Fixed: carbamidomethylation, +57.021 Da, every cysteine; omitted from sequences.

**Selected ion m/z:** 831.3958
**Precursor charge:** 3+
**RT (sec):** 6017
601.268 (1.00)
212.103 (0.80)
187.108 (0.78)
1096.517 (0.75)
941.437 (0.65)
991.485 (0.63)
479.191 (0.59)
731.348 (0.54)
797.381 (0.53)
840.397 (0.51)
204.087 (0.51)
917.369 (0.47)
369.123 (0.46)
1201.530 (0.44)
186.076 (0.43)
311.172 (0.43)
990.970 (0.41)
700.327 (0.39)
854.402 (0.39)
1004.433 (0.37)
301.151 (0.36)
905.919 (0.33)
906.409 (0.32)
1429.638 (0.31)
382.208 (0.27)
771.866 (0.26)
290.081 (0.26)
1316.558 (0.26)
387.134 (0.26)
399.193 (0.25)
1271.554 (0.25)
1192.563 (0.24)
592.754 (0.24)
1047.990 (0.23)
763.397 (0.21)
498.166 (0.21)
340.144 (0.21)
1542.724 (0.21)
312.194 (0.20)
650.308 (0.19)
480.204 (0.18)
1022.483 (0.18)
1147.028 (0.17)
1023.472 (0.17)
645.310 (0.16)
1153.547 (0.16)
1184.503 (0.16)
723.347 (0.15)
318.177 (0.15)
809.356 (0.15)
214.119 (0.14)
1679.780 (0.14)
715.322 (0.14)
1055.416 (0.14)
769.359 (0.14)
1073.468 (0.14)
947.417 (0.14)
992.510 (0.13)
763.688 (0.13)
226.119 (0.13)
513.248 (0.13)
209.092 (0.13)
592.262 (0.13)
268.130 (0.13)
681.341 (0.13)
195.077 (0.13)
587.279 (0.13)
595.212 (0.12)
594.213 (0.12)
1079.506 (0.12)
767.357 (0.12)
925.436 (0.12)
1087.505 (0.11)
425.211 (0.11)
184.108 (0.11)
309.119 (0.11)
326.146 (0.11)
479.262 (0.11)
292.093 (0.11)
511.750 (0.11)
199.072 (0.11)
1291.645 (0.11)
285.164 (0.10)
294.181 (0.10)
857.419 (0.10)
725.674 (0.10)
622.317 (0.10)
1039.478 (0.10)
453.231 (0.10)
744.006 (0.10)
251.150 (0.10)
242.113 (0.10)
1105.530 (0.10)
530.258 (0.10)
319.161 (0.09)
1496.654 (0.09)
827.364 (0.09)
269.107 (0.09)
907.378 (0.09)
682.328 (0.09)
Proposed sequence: SVNPNVAMHLIDQRPPEDCGDK
Match probability: 0.99
PTMs: only the fixed ones
Elemental formula: C103H166N32O36S2
Theoretical neutral mass: 2491.1584 Da
Mass error: +2.9 ppm
Share of listed intensity explained: 49%
Cleavages seen: 16 of 21
Protein match: Probable NADH dehydrogenase [ubiquinone] iron-sulfur protein 6, mitochondrial (nduf-6, Q19724)
Position in protein: 65-86
Order not shown by the fragments: S1-V2, P15-E17, G20-K22
Fragment matches:
187.108  b2
301.151  b3
311.172  int(VNP)
319.161  y3
326.146  int(NPN)
340.144  int(AMH)
382.208  int(PNVA)
453.231  int(AMHL)
479.191  y4
479.262  int(HLID)
513.248  int(PNVAM)
592.262  y10-H2O++
592.754  y10-NH3++
594.213  y5
601.268  y10++
650.308  int(PNVAMH)
715.322  y12++
731.348  y19+++
769.359  y20+++
771.866  y13++
840.397  y14++
905.919  y15++
917.369  y8
941.437  y16++
990.970  y17++
1039.478  y18-NH3++
1047.990  y18++
1073.468  y9
1087.505  b19++
1096.517  y19++
1153.547  y20++
1184.503  y10-NH3
1201.530  y10
1291.645  b12
1316.558  y11
1429.638  y12
1542.724  y13
1679.780  y14

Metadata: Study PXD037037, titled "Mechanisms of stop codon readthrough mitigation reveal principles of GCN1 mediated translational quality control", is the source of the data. Species listed for the study: Caenorhabditis elegans and Homo sapiens. Protease used: trypsin. These are HCD spectra acquired on Q Exactive HF.